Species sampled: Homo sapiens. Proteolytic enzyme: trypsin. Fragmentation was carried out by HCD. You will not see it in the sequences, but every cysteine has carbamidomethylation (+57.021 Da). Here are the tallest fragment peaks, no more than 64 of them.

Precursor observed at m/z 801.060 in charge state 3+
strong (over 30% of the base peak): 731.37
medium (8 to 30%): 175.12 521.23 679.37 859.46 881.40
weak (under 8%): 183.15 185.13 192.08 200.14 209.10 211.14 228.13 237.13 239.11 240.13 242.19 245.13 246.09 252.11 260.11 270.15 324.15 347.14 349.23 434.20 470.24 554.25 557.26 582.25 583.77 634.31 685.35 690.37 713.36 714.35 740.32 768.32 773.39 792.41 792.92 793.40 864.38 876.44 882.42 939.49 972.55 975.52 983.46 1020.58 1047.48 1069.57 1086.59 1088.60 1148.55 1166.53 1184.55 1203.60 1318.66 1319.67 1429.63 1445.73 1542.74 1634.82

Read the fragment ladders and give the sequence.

Taking the precursor at m/z 801.060 with its charge of 3+, we get a neutral mass of 2400.158 Da.

y series (read from the C-terminus; start 19.018, water plus a proton):
y1 175.12: +156.10 = R
y(n) 434.20: +259.08 = maybe C(+57.02) + V, or M + Q; order not shown
y(n) 521.23: +87.03 = S
y(n) 634.31: +113.08 = L/I
y(n) 731.37: +97.06 = P
y(n) 859.46: +128.09 = K
y(n) 972.55: +113.09 = L/I
y(n) 1086.59: +114.04 = N
y(n) 1318.66: +232.07 = maybe M + T; order not shown
The whole peptide (MH+) lies 1082.51 above the last y ion, matching a gap, left open

For the b series, read from the N-terminus and start from a proton (1.007):
b2 260.11: +259.10 = maybe C(+57.02) + V, or M + Q; order not shown
b(n) 582.25: +322.14 = a gap, left open
b(n) 768.32: +186.07 = W
b(n) 881.40: +113.08 = L/I
b(n) 1184.55: +303.15 = maybe F + R, or M(+15.99) + R; order not shown
b(n) 1429.63: +245.08 = maybe M + N; order not shown

Given the precursor mass, the b ion at 881.40 and the y ion at 1318.66 break bonds that are 202.11 apart: maybe T + T
Given the precursor mass, the b ion at 1184.55 and the y ion at 1318.66 break bonds that are 101.04 apart: T
Given the precursor mass, the b ion at 1184.55 and the y ion at 1086.59 break bonds that are 131.03 apart: M

That gives [gap 259.10][gap 322.14]WL[gap 202.11]TMNLKPLS[gap 259.08]R; these steps do not settle the rest. Read L as L or I.

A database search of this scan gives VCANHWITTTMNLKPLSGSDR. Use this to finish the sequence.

259.10: VC(cam), 259.099 by calculation
322.14: ANH, 322.139 by calculation
202.11: TT, 202.095 by calculation
259.08: GSD, 259.080 by calculation
Total: 2400.168 Da calculated, 2400.158 Da from the precursor.

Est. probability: 99%
Fragment ions:
175.12  y1
183.15  int PL-CO
200.14  int NL-CO
211.14  int PL
228.13  int NL
242.19  int LK
246.09  int MN
252.11  int NH
260.11  b2
324.15  int HW
434.20  y4
521.23  y5
554.25  a5
557.26  int PLSGSD
582.25  b5
583.77  b10-H2O++
634.31  y6
713.36  y7-H2O
714.35  y7-NH3
731.37  y7
768.32  b6
859.46  y8
864.38  b7-NH3
881.40  b7
972.55  y9
1069.57  y10-NH3
1086.59  y10
1166.53  b10-H2O
1184.55  b10
1318.66  y12
1319.67  y12 13C
1429.63  b12
1542.74  b13